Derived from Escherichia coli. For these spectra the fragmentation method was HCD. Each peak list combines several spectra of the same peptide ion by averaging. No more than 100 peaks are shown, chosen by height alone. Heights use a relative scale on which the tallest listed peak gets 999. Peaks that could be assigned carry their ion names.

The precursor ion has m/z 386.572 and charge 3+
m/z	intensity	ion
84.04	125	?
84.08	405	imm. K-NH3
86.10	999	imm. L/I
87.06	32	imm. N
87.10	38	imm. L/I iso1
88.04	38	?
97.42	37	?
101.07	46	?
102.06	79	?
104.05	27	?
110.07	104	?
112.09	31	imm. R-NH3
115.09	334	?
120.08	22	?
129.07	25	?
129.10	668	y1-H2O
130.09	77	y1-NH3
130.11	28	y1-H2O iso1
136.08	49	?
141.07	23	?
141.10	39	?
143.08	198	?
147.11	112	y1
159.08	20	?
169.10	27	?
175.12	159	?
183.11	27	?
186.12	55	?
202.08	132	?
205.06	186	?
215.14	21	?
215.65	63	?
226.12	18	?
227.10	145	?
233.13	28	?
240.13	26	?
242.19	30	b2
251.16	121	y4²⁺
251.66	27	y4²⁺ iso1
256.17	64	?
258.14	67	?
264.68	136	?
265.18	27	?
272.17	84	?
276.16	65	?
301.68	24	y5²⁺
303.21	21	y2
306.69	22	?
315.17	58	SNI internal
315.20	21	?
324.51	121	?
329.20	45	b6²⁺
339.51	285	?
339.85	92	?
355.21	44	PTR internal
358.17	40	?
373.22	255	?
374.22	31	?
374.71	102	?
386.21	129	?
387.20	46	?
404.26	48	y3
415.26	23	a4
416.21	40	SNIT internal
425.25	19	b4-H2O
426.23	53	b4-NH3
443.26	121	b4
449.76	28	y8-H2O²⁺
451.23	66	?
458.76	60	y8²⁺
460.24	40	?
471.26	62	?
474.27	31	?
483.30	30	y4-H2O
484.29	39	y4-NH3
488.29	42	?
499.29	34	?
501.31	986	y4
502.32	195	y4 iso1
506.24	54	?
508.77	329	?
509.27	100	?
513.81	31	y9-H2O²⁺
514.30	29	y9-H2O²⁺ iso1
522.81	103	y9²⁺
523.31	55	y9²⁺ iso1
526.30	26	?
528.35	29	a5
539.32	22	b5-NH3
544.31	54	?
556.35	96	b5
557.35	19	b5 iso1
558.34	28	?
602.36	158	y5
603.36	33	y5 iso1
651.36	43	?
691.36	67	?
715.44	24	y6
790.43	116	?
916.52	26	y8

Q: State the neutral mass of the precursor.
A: 1156.694 Da, the result of (m/z minus 1.00728) times 3.

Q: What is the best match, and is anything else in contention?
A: IKSNITPTRK
Posterior probability: 0.99

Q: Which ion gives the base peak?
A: Assignment for m/z 86.10: imm. L/I, i.e. the immonium ion of leucine or isoleucine.